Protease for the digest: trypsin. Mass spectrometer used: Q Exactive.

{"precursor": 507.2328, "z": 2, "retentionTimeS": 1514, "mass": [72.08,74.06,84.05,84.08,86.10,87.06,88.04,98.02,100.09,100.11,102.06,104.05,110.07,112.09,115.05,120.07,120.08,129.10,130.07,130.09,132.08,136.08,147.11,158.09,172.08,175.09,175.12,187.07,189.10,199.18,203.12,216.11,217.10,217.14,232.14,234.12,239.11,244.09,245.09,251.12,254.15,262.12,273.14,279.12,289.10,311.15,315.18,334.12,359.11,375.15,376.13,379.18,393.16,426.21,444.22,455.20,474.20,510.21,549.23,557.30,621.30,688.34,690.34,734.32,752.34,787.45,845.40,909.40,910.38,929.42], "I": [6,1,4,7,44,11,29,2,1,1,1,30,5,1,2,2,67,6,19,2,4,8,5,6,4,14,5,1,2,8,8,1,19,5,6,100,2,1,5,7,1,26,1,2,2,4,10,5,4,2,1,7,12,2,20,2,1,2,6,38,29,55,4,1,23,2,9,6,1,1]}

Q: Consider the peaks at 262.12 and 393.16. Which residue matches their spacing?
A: The distance between the peaks is 131.04, which fits the residue mass of methionine (M), 131.04.

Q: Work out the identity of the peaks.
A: E-H2O immonium at 84.05, L/I immonium at 86.10, a1+ at 87.06, E immonium at 102.06, M immonium at 104.05, R-NH3 immonium at 112.09, F immonium at 120.08, y1-NH3+ at 158.09, y1+ at 175.12, y2+ at 232.14, a2+ at 234.12, b2-NH3+ at 245.09, internal-FM-CO at 251.12, b2+ at 262.12, internal-FM at 279.12, y5++ at 311.15, y3-CH4SO+ at 315.18, b3-H2O+ at 375.15, b3-NH3+ at 376.13, y3+ at 379.18, b3+ at 393.16, y4-CH4SO+ at 444.22, y5-CH4SO+ at 557.30, y5+ at 621.30, y6-CH4SO+ at 688.34, y6+ at 752.34

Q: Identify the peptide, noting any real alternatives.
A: {"NFMIEM[+15.9949]GR": "95%"}

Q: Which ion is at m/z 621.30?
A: The ion observed at m/z 621.30 is y5+. It represents the last 5 residues (IEMGR), charge 1+.

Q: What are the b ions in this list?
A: b2 and b3.

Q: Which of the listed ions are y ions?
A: y1, y2, y3, y5 and y6.

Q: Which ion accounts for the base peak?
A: At m/z 234.12: a2+, corresponding to the first 2 residues (NF), charge 1+, minus CO.